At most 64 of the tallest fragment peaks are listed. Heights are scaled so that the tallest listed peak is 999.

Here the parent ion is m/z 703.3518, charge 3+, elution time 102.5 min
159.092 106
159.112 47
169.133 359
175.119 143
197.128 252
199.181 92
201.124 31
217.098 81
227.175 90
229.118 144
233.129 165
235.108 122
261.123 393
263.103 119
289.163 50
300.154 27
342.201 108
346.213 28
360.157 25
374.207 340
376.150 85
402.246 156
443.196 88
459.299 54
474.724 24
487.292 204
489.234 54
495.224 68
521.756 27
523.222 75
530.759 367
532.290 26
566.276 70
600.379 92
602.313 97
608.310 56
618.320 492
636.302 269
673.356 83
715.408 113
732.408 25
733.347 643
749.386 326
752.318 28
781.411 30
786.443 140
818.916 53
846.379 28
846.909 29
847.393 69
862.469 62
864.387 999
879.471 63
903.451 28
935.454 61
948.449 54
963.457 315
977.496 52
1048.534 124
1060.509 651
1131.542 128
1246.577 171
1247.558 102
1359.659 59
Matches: {"FDPYILIDAPVMDSELNR": "99%"}
Mods: none
Molecular formula: C95H146N22O30S
Calculated mass: 2107.0296 Da
Precursor error: +1.9 ppm
Backbone bonds with an ion: 15 of 17
Protein match: CDP-glycerol:poly(Glycerophosphate) glycerophosphotransferase (Pden_5027, A1BC43)
Position in protein: 468-485
Species: Paracoccus denitrificans
Annotated peaks:
159.092 106 n/a
159.112 47 n/a
169.133 359 int PV-CO
175.119 143 y1
197.128 252 int PV
199.181 92 int IL-CO
201.124 31 int ID-CO
217.098 81 n/a
227.175 90 int IL
229.118 144 int ID
233.129 165 int PY-CO
235.108 122 a2
261.123 393 int PY
263.103 119 b2
289.163 50 y2
300.154 27 int IDA
342.201 108 int LID
346.213 28 n/a
360.157 25 b3
374.207 340 int PYI
376.150 85 int DPY
402.246 156 y3
443.196 88 int PVMD
459.299 54 n/a
474.724 24 n/a
487.292 204 int PYIL
489.234 54 int DPYI
495.224 68 a4
521.756 27 y9-H2O++
523.222 75 b4
530.759 367 y9++
532.290 26 n/a
566.276 70 y10++
600.379 92 int PYILI
602.313 97 n/a
608.310 56 a5
618.320 492 y5
636.302 269 b5
673.356 83 n/a
715.408 113 n/a
732.408 25 n/a
733.347 643 y6
749.386 326 b6
752.318 28 n/a
781.411 30 n/a
786.443 140 n/a
818.916 53 n/a
846.379 28 y7-H2O
846.909 29 n/a
847.393 69 n/a
862.469 62 b7
864.387 999 y7
879.471 63 n/a
903.451 28 n/a
935.454 61 n/a
948.449 54 n/a
963.457 315 y8
977.496 52 b8
1048.534 124 b9
1060.509 651 y9
1131.542 128 y10
1246.577 171 y11
1247.558 102 n/a
1359.659 59 y12

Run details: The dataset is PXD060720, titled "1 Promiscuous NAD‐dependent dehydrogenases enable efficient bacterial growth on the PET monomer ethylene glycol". Sample species: Paracoccus denitrificans SD1. The study asks which enzymes let Paracoccus denitrificans grow on the PET monomer ethylene glycol. Label-free whole-cell proteomics compared cells grown on ethylene glycol with cells grown on glyoxylate, and also profiled laboratory-evolved strains grown on ethylene glycol. Conditions of this sample: material: cells. The sample was digested using trypsin. Setup: Orbitrap Exploris 480, HCD.